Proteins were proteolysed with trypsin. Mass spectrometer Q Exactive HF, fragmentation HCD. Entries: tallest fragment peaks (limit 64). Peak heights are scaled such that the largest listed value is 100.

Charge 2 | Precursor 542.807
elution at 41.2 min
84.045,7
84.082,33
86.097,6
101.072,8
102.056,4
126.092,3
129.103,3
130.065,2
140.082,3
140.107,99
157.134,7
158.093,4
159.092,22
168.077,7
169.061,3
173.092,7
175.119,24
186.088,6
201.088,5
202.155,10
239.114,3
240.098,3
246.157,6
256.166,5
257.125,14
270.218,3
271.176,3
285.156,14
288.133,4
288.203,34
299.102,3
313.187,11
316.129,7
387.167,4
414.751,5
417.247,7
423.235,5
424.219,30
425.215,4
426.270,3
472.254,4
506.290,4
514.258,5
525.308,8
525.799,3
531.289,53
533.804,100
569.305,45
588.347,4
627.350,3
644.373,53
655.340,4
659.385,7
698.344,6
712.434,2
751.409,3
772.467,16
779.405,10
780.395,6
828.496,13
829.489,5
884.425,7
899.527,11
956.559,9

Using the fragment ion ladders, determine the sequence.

The precursor m/z of 542.807 at charge 2+ translates to a neutral mass of 1083.599 Da.

y ladder (C-terminus first), start = water + proton (19.018):
y1 175.119: +156.101 = R
y2 288.203: +113.084 = L/I
y3 417.247: +129.044 = E
y4 531.289: +114.042 = N
y5 644.373: +113.084 = L/I
y? 828.496: +184.123 = perhaps A + L/I (order unknown)
y? 899.527: +71.031 = A
y? 956.559: +57.032 = G
From the last y ion to the whole peptide (MH+): 128.05 = Q

b ions, from the N-terminus, starting at a proton (1.007):
b2 186.088: +185.081 = perhaps A + N, or G + Q (order unknown)
b3 257.125: +71.037 = A

Together the steps give QGA{184.123}LNELR, with each open stretch written as its mass. Leu and Ile weigh the same, so both are written L.

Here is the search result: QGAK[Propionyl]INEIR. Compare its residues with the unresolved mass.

184.123 = K[Propionyl] (calculated 184.121)
Peptide mass: 1083.604 Da (calculated).

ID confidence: very likely
Fragment matches: 84.05 [immonium E-H2O], 86.10 [immonium L/I], 101.07 [a1], 102.06 [immonium E], 158.09 [a2], 168.08 [b2-H2O], 169.06 [b2-NH3], 175.12 [y1], 186.09 [b2], 239.11 [b3-H2O], 240.10 [b3-NH3], 256.17 [AK[Propionyl] internal], 257.13 [b3], 271.18 [y2-NH3], 288.20 [y2], 313.19 [GAK[Propionyl] internal], 414.75 [y6++], 417.25 [y3], 423.24 [b4-H2O], 424.22 [b4-NH3], 426.27 [GAK[Propionyl]I internal], 514.26 [y4-NH3], 531.29 [y4], 533.80 [p-H2O++], 627.35 [y5-NH3], 644.37 [y5], 779.41 [b7-H2O], 780.40 [b7-NH3], 828.50 [y6], 899.53 [y7], 956.56 [y8]